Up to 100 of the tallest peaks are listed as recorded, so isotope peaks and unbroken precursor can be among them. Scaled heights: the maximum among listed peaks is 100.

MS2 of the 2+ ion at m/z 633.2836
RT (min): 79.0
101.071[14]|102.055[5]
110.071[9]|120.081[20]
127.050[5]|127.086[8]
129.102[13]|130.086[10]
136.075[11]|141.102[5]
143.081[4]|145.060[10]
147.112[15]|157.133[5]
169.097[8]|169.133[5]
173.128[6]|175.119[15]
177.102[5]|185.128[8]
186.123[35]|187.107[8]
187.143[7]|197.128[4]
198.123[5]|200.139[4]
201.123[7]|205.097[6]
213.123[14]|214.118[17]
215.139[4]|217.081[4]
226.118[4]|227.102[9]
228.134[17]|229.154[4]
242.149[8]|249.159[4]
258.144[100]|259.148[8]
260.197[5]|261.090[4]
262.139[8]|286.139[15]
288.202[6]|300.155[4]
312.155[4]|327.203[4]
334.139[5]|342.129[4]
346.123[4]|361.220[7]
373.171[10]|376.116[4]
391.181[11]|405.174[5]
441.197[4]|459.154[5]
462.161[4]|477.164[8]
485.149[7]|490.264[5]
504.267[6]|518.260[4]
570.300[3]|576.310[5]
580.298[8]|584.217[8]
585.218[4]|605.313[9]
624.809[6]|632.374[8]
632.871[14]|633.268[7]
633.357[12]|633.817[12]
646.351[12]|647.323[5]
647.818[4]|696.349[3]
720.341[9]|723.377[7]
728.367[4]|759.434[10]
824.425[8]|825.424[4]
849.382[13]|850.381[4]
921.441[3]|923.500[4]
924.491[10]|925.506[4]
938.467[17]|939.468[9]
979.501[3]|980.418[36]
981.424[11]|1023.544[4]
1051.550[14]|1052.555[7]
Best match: (cam)-DIMEDTIEDK
Chance of being right: 60%
Not ruled out: D(cam)IMEDTIEDK (confidence 10%); none of these (confidence 30%)
Precursor neutral mass: 1264.553 Da
Explained peaks, taking the likeliest candidate: y_1 (147.112); y_2 (262.139); y_3 (391.181); y_4 (504.267); y_5 (605.313); y_6 (720.341); y_7 (849.382); y_8 (980.418); b_2 (286.139); y_1-H2O (129.102); y_1-NH3 (130.086); y_3-H2O (373.171); a_1 (145.060); a_2 (258.144); int. EDT (346.123); int. MED (376.116); int. MEDT (477.164); immonium E (102.055); a_2 isotope (259.148); y_7 isotope (850.381); y_8 isotope (981.424)

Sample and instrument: Sample source (organism): Mus musculus. The sample: genotype: wild type. The proteins underwent trypsin digestion. Which instrument and fragmentation? Q Exactive Plus and HCD.